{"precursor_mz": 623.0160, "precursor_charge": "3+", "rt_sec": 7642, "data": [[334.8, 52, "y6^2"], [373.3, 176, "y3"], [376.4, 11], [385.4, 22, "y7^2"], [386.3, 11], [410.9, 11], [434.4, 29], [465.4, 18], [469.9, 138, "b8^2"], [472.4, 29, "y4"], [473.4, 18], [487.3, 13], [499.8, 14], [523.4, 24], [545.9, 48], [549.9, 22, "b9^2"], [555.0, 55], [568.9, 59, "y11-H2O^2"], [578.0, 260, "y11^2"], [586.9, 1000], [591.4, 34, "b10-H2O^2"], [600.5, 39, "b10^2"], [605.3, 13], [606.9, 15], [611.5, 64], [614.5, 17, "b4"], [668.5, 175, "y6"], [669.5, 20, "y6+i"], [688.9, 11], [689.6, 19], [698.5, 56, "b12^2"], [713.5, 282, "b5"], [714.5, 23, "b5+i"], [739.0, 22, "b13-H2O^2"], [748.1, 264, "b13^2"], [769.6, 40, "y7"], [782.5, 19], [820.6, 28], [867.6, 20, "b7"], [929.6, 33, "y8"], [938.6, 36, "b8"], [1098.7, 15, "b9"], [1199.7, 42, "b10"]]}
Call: [TMT6plex]-VLGDVPGAC[Carbamidomethyl]TPVVPTR
Confidence: 0.99
Close rivals: none
Modifications: a TMT 6/10/11-plex tag on the N-terminus and carbamidomethylation on C9 | Error: +1.4 ppm | Bond coverage: 8 of 15 | From protein: Zinc finger HIT domain-containing protein 2 (ZNHIT2, Q9UHR6) | Species: Homo sapiens | Stretches of unproven order: V1-D4, P6-G7, P11-V12, P14-R16

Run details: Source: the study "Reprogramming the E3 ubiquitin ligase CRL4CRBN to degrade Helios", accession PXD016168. The origin of the sample is Homo sapiens. Sample conditions: run type: fraction series; strain: Jurkat; material: cells; health: T-cell acute lymphoblastic leukemia cell line; time: 4 hours; tmt channels: vehicle (DMSO) x3, ALV1 1 µM, ALV2 1 µM; fraction: 19. The peptides result from digestion with trypsin. Precursors were fragmented using CID; instrument: Orbitrap Fusion Lumos. Fragments were measured at unit resolution, so match them within 0.5 m/z.